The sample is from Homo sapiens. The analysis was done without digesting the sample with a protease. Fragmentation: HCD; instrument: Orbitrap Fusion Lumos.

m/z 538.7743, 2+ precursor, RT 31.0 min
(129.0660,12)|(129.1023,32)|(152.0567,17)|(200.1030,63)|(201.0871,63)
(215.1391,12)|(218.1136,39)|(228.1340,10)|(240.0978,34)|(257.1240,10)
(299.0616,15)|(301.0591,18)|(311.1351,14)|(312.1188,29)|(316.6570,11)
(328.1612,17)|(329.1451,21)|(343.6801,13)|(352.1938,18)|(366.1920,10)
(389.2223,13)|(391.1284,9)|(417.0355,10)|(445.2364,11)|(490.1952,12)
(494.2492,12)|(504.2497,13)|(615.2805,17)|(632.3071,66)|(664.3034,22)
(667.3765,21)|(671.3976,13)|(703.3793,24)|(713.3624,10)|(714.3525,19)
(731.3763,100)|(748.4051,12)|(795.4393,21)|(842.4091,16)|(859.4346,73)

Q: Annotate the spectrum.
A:
200.1030 → y2-H2O
201.0871 → y2-NH3
218.1136 → y2
228.1340 → internal QV
257.1240 → internal QQ
316.6570 → b5 2+
328.1612 → y3-H2O
329.1451 → y3-NH3
366.1920 → b6 2+
389.2223 → b3
391.1284 → internal M(ox)DQ
445.2364 → y4
490.1952 → internal M(ox)DQV
494.2492 → b8 2+
504.2497 → b4
615.2805 → b5-NH3
632.3071 → b5
667.3765 → b6-CH4SO
703.3793 → a6
713.3624 → b6-H2O
714.3525 → b6-NH3
731.3763 → b6
795.4393 → b7-CH4SO
842.4091 → b7-NH3
859.4346 → b7

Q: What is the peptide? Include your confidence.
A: KIM(ox)DQVQQA
Match confidence: near certain

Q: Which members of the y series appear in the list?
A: y2 and y4.

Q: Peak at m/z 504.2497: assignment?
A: Ion: b4. m/z: 504.2497. Corresponds to the first 4 residues (KIMD), charge 1+.

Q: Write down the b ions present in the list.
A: b3, b4, b5, b6, b7 and b8.

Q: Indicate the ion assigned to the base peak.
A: Ion b6 is the peak at m/z 731.3763: the first 6 residues (KIMDQV), charge 1+.